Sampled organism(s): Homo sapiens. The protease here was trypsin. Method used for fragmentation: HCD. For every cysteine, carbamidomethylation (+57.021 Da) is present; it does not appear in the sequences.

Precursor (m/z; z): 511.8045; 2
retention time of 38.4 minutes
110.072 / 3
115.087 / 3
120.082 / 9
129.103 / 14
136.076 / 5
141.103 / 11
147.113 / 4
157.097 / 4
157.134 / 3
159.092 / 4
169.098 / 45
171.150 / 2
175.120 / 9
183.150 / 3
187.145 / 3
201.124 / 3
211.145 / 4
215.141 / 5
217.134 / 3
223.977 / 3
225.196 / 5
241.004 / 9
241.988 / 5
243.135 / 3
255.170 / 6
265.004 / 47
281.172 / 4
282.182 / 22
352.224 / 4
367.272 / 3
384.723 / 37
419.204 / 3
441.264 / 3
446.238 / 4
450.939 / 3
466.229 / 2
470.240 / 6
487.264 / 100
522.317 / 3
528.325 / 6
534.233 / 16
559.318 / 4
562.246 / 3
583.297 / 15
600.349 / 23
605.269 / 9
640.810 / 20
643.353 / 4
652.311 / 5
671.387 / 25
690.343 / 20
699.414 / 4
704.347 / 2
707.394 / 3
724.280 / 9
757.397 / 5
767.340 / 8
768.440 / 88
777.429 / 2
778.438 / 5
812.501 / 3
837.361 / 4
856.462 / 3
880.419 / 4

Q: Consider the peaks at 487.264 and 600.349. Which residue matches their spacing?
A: Taking the difference yields 113.085, in agreement with leucine or isoleucine (L/I), residue mass 113.084.

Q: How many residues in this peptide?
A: 9 residues long.

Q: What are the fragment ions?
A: 141.103 int(PA-CO), 169.098 int(PA), 175.120 y_1, 183.150 int(LP-CO), 211.145 int(LP), 255.170 b_2, 282.182 int(LPA), 352.224 b_3, 384.723 y_7++, 441.264 y_8++, 470.240 y_4-NH3, 487.264 y_4, 600.349 y_5, 671.387 y_6, 768.440 y_7

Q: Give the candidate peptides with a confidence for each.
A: [+42.0106]-VLPAIPSQR (99%)

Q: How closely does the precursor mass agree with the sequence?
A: We calculate m/z 511.8033, so the error is +2.4 ppm.